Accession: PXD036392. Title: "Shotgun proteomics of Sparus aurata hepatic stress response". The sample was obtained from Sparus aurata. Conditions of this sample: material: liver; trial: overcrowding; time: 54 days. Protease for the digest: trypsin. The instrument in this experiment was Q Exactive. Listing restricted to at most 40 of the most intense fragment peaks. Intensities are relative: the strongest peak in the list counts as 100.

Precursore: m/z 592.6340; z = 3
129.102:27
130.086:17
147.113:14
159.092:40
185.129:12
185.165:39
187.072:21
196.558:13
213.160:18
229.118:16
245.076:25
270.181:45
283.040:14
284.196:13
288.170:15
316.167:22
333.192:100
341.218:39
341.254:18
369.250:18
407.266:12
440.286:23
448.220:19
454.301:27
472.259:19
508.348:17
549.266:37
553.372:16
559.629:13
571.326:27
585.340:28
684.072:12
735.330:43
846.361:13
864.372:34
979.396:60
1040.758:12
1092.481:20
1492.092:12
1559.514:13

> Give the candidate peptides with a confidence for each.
{"VLGVLAMIDEGETDWK": "confident, 99%"}

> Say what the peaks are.
129.102,y1-H2O+
130.086,y1-NH3+
147.113,y1+
159.092,imm(W)
185.129,int LA
185.165,a2+
187.072,int EG
213.160,b2+
229.118,int ID
245.076,int DE
270.181,b3+
284.196,int VLA
316.167,y2-NH3+
333.192,y2+
341.218,int GVLA
341.254,a4+
369.250,b4+
448.220,y3+
549.266,y4+
553.372,b6+
735.330,y6+
846.361,y7-H2O+
864.372,y7+
979.396,y8+
1092.481,y9+

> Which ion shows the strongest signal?
Identity of m/z 333.192: y2+ - the last 2 residues (WK), charge 1+.

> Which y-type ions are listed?
y1, y2, y3, y4, y6, y7, y8 and y9.

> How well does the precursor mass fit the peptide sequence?
We calculate m/z 592.6343, so the error is -0.5 ppm.